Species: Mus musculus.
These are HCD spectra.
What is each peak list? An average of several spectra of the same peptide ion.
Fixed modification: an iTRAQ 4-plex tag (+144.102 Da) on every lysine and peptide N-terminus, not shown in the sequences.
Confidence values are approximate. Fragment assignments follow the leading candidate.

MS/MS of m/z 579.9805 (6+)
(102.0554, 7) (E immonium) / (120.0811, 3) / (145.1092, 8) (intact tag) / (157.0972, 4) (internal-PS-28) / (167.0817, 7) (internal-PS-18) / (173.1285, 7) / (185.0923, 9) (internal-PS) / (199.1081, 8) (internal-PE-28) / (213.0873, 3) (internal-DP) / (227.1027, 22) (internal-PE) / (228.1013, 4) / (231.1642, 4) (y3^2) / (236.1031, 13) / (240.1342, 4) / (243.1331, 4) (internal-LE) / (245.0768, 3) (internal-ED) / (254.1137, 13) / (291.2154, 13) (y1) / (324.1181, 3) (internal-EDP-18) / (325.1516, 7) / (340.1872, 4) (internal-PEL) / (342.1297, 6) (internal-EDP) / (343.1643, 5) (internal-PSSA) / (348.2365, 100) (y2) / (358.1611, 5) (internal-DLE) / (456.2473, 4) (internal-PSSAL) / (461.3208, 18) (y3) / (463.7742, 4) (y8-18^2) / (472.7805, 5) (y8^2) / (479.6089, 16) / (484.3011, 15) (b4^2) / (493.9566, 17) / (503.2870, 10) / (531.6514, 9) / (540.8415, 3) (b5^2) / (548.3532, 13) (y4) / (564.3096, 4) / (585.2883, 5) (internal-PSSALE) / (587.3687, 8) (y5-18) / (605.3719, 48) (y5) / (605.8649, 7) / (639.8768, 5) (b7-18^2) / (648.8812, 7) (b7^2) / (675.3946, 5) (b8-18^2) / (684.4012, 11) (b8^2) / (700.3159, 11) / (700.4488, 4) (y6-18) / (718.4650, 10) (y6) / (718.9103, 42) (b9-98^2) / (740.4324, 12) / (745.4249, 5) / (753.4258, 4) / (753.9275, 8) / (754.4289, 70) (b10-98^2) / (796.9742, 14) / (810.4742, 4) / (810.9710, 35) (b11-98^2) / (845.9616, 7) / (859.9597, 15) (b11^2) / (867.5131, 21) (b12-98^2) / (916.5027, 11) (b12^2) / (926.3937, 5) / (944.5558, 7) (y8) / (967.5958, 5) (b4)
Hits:
  KKYDLESAS[+79.9663]AILPSSALEDPELGSLGK (confidence 0.60)
  KKYDLES[+79.9663]ASAILPSSALEDPELGSLGK (confidence 0.35)
Too few site-determining ions to place the modification firmly.
Protein match: Rab11 family-interacting protein 5 (Rab11fip5, Q8R361)
Protein's organism: Mus musculus